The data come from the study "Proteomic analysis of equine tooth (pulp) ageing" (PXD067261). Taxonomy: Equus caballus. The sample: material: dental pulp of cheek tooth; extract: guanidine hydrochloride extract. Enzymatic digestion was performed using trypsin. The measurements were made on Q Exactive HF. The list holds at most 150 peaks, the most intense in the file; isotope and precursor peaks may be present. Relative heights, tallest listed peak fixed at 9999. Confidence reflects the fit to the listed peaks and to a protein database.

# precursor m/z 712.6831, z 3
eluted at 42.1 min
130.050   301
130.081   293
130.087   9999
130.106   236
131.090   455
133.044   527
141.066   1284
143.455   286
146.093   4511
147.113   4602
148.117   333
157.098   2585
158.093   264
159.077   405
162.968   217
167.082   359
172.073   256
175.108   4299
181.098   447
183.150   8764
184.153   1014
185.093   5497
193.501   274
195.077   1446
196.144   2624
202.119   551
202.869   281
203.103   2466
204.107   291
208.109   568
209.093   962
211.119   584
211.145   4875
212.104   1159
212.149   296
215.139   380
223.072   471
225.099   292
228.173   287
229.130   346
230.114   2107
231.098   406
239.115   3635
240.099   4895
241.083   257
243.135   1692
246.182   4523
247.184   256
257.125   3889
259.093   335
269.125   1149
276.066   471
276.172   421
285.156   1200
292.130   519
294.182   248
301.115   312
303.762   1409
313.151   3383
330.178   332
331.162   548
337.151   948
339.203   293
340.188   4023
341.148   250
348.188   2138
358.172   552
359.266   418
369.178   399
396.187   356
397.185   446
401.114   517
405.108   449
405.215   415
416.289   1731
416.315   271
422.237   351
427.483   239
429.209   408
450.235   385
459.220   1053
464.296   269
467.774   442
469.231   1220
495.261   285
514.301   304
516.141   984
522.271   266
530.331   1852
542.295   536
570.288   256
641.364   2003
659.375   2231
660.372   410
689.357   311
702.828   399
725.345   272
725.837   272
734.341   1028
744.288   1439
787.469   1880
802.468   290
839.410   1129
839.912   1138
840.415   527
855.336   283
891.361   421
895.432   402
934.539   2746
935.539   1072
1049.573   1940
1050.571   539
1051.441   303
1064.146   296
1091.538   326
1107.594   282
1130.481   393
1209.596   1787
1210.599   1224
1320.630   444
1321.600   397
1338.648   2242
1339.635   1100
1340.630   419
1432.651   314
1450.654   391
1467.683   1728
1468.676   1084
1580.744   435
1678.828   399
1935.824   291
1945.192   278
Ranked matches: {"TTQQPLEEC[Carbamidomethyl]DFKENGLVK": "99%"}
Modifications: carbamidomethylation on C9 | Elemental formula: C91H146N24O33S | Monoisotopic mass: 2135.0205 Da | Precursor mass error: +3.3 ppm | Intensity explained: 69%
Assignments:
- y1-17, 130.087
- y1-17 isotope, 131.090
- Imm-C(cam), 133.044
- y1, 147.113
- y1 isotope, 148.117
- internal NG, 172.073
- a2, 175.108
- internal PL-28, 183.150
- internal PL-28 isotope, 184.153
- b2-18, 185.093
- internal TQ-28, 202.119
- b2, 203.103
- b2 isotope, 204.107
- internal PL, 211.145
- internal TQ-18, 212.104
- internal PL isotope, 212.149
- internal LE-28, 215.139
- y2-18, 228.173
- internal QQ-28, 229.130
- internal TQ, 230.114
- internal EE-28, 231.098
- internal EE-18, 241.083
- internal LE, 243.135
- y2, 246.182
- y2 isotope, 247.184
- internal QQ, 257.125
- internal EE, 259.093
- internal C[Carbamidomethyl]D, 276.066
- internal FK, 276.172
- internal NGL, 285.156
- internal ENG, 301.115
- b3-18, 313.151
- b3, 331.162
- internal QPL, 339.203
- internal PLE, 340.188
- internal TQQ, 358.172
- y3, 359.266
- internal EC[Carbamidomethyl]D, 405.108
- internal FKE, 405.215
- y4, 416.289
- internal KENG, 429.209
- b4, 459.220
- y8^2+, 467.774
- internal PLEE, 469.231
- y5, 530.331
- y6-18, 641.364
- y6, 659.375
- y6 isotope, 660.372
- y12-18^2+, 725.345
- y12-17^2+, 725.837
- y12^2+, 734.341
- internal PLEEC[Carbamidomethyl]D, 744.288
- y7, 787.469
- y14^2+, 839.410
- y14^2+ isotope, 839.912
- y14^2+ 2nd isotope, 840.415
- y8, 934.539
- y8 isotope, 935.539
- y9, 1049.573
- y9 isotope, 1050.571
- y10, 1209.596
- y10 isotope, 1210.599
- y11-18, 1320.630
- y11, 1338.648
- y12-17, 1450.654
- y12, 1467.683
- y12 isotope, 1468.676